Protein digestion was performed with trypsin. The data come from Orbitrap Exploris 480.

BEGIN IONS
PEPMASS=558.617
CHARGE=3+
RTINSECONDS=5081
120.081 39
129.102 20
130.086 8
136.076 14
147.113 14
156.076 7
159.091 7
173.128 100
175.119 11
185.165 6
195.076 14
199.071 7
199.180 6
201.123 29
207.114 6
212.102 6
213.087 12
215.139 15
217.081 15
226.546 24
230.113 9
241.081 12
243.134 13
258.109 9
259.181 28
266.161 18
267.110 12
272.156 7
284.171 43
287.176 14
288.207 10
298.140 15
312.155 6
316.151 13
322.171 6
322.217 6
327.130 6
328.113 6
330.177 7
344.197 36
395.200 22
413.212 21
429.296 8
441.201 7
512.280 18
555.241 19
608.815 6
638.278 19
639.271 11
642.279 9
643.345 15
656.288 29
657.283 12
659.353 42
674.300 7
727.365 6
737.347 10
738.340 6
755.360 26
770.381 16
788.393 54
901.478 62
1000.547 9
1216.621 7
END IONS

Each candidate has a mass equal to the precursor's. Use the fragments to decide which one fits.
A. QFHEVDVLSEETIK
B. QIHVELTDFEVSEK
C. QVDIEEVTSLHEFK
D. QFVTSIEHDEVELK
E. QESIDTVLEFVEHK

Answer: E (QESIDTVLEFVEHK). b and y ions that find a matching peak: 1 for A, 1 for B, 1 for C, 1 for D and 14 for E.

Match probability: 0.99
Fragment assignments:
173.128  int. SI-CO
901.478  y7
788.393  y6
284.171  y2
659.353  y5
120.081  immonium F
201.123  int. SI
656.288  b6-H2O
755.360  b7-H2O
395.200  y3-H2O
413.212  y3
129.102  y1-H2O
555.241  b5-H2O
512.280  y4
266.161  y2-H2O
770.381  y6-H2O
215.139  int. LE-CO
298.140  int. SID-H2O
217.081  int. ES
147.113  y1
243.134  int. LE
316.151  int. SID
267.110  int. EH
241.081  b2-NH3
230.113  a2
258.109  b2
1000.547  y8
130.086  y1-NH3
1216.621  y10
330.177  y5^2
441.201  b4-NH3
199.071  int. ES-H2O
674.300  b6
327.130  b3-H2O
608.815  y10^2
207.114  y3^2
328.113  b3-NH3